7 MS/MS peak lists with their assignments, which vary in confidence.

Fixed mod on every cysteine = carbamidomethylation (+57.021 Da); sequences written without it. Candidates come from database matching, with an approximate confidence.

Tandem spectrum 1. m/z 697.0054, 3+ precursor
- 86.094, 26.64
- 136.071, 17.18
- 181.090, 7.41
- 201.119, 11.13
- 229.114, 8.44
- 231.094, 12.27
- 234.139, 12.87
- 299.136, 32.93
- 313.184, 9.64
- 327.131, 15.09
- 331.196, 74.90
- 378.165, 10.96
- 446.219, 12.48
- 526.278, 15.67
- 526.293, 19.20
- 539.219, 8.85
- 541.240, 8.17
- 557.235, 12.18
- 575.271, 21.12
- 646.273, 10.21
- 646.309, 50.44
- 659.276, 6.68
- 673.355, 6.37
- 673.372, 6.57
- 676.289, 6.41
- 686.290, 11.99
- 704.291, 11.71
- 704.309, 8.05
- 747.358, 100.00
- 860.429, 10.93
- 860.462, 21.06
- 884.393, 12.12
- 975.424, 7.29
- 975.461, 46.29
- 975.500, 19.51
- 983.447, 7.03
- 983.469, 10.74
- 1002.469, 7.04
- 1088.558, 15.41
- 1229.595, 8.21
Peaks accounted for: 331.196 = y3, 446.219 = y4, 575.271 = y5, 646.309 = y6, 747.358 = y7, 860.429 = y8, 975.461 = y9, 1088.558 = y10, 327.131 = b2, 557.235 = b4, 704.291 = b5, 1229.595 = b10, 313.184 = y3-H2O, 539.219 = b4-H2O, 686.290 = b5-H2O, 884.393 = b7-H2O, 983.447 = b8-H2O, 299.136 = a2, 378.165 = int(TEF), 86.094 = imm L/I
Interpretation: YYTEFPTVLDITAEDPSK, 0.99
Elemental formula: C96H141N19O33
Precursor mass error: +0.2 ppm
Cleavages seen: 11 of 17

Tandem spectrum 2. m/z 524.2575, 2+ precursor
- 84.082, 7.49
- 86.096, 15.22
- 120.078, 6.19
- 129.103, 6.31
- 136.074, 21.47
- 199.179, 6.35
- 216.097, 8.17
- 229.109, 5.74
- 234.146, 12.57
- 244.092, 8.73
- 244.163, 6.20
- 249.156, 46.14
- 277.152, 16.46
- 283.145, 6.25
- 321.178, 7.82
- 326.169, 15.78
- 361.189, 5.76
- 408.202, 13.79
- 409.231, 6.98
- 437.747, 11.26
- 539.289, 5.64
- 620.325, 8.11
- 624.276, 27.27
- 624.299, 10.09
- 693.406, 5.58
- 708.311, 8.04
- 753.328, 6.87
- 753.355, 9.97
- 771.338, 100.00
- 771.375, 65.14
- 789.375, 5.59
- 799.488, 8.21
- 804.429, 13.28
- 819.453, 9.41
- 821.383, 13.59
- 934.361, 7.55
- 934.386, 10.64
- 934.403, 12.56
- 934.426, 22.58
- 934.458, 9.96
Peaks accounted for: 234.146 = y2, 321.178 = y3, 408.202 = y4, 624.276 = y6, 771.338 = y7, 934.426 = y8, 277.152 = b2, 753.328 = y7-H2O, 249.156 = a2, 86.096 = imm L/I, 120.078 = imm F, 136.074 = imm Y
Interpretation: IYFTDSSSK, 0.90
Elemental formula: C47H70N10O17
Precursor mass error: +8.0 ppm
Cleavages seen: 6 of 8

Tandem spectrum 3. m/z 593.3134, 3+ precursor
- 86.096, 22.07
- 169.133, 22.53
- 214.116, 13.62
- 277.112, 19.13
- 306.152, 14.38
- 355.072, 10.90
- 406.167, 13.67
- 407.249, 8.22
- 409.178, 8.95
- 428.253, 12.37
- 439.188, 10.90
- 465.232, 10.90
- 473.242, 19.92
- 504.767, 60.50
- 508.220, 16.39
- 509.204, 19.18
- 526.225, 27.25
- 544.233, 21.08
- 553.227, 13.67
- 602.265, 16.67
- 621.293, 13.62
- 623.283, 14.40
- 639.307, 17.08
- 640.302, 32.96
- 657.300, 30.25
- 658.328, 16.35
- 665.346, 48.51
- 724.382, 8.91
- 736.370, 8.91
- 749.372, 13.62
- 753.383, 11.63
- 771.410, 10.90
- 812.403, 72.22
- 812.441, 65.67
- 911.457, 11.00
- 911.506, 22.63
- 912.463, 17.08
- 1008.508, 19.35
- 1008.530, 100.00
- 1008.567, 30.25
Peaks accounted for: 665.346 = y5, 1008.530 = y8, 504.767 = y8²⁺, 544.233 = b5, 439.188 = b4-H2O, 526.225 = b5-H2O, 639.307 = b6-H2O, 640.302 = b6-NH3, 753.383 = b7-NH3, 428.253 = int(NSLL), 473.242 = int(PVFE), 553.227 = int(FEEF), 86.096 = imm L/I
Interpretation: ENVNSLLPVFEEFLK, 0.60

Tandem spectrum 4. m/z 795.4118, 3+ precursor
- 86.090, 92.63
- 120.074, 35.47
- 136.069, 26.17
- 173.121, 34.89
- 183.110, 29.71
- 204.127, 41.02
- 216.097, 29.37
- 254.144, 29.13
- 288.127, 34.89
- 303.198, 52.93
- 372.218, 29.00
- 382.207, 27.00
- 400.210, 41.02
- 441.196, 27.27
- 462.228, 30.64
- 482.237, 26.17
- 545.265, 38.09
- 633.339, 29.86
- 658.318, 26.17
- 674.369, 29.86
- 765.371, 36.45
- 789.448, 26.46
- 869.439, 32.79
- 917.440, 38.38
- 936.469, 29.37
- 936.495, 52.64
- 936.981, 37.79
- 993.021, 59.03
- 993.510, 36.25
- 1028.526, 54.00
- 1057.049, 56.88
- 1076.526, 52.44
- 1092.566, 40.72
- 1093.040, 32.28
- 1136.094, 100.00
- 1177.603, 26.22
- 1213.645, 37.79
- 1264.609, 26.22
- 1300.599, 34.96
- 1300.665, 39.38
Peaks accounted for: 303.198 = y3, 633.339 = y6, 1076.526 = y11, 936.469 = y18²⁺, 993.021 = y19²⁺, 1028.526 = y20²⁺, 1057.049 = y21²⁺, 1092.566 = y22²⁺, 1136.094 = y23²⁺, 183.110 = b2-H2O, 382.207 = b5-H2O, 216.097 = int(SAG)
Interpretation: ISAGAIEESILSHGTVADCAVVGK, 0.90
Elemental formula: C101H170N28O36S
Precursor mass error: +3.5 ppm
Cleavages seen: 9 of 23

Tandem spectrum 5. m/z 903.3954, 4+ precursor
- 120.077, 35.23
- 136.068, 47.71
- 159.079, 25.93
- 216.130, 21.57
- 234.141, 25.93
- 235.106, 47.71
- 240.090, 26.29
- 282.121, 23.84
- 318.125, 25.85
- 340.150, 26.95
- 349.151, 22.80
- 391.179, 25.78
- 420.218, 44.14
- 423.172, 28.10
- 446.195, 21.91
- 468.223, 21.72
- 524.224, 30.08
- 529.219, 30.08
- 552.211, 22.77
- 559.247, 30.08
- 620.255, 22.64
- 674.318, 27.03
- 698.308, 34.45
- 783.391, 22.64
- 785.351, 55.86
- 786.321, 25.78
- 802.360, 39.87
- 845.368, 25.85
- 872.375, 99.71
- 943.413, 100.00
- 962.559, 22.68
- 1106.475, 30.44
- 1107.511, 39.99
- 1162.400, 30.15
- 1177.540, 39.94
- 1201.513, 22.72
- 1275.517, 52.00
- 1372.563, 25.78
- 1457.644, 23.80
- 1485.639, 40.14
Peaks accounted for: 234.141 = y2, 420.218 = y3, 698.308 = y5, 785.351 = y6, 872.375 = y7, 943.413 = y8, 1106.475 = y9, 318.125 = b3, 446.195 = b4, 802.360 = b7, 216.130 = y2-H2O, 423.172 = int(NHNG), 552.211 = int(SYDW)
Interpretation: TSEQLDQPISACCFNHNGNIFAYASSYDWSK, 0.90
Elemental formula: C157H224N42O53S2
Precursor mass error: -1.1 ppm
Cleavages seen: 10 of 30

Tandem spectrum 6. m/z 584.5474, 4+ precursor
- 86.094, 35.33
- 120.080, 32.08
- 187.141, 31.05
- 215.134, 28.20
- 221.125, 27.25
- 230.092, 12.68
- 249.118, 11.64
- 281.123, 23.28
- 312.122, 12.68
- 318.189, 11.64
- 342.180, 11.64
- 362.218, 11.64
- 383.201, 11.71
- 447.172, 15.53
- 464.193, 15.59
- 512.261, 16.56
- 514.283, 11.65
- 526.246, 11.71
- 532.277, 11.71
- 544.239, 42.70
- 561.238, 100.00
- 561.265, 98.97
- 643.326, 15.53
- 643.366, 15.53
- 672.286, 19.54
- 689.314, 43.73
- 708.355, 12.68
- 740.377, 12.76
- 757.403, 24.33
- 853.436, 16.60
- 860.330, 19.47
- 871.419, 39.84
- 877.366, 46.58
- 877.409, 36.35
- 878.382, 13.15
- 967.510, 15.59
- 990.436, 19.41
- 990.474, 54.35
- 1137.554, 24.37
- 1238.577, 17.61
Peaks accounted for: 464.193 = y3, 561.238 = y4, 281.123 = y4²⁺, 689.314 = y5, 877.366 = y7, 990.436 = y8, 1238.577 = y10, 643.326 = b6, 871.419 = b8, 447.172 = y3-NH3, 672.286 = y5-NH3, 860.330 = y7-NH3, 526.246 = b5-H2O, 187.141 = a2, 342.180 = int(NNI), 86.094 = imm L/I, 120.080 = imm F
Interpretation: TLEEAVNNIITFLGMQPCER, 0.90
Elemental formula: C100H163N27O33S2
Precursor mass error: +11.0 ppm
Cleavages seen: 8 of 19

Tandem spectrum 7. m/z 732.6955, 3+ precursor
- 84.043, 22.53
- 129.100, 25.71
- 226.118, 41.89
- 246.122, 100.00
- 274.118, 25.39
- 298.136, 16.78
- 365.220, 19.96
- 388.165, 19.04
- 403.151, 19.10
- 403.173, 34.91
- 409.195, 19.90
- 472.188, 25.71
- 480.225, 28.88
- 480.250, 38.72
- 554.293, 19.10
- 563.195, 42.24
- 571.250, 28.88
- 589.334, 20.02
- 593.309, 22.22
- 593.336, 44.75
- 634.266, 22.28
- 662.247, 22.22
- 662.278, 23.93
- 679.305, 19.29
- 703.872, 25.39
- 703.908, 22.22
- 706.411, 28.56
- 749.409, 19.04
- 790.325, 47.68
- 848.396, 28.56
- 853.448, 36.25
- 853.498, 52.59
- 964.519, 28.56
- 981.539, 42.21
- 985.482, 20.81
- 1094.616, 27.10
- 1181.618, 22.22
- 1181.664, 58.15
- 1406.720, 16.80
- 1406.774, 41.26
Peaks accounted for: 365.220 = y3, 480.250 = y4, 593.336 = y5, 706.411 = y6, 853.498 = y7, 981.539 = y8, 1094.616 = y9, 1181.664 = y10, 1406.774 = y12, 274.118 = b2, 403.173 = b3, 563.195 = b4, 790.325 = b6, 964.519 = y8-NH3, 226.118 = int(QP), 388.165 = int(CVQ), 554.293 = int(PQSLQ), 84.043 = imm E-H2O
Interpretation: CIECVQPQSLQFIIDAFK, 0.99
Elemental formula: C98H154N24O29S2
Precursor mass error: -4.9 ppm
Cleavages seen: 12 of 17

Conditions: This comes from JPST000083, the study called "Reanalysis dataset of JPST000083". The sample was obtained from Homo sapiens. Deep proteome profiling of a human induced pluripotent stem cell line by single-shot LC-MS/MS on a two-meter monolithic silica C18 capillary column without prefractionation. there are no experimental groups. iPSC protein digest analysed without prefractionation on a two-meter monolithic silica C18 capillary column coupled to a TripleTOF 5600; data searched with ProteinPilot, X!Tandem and Comet against UniProt/Swiss-Prot human. Proteolysis: trypsin. MS instrument: TripleTOF 5600.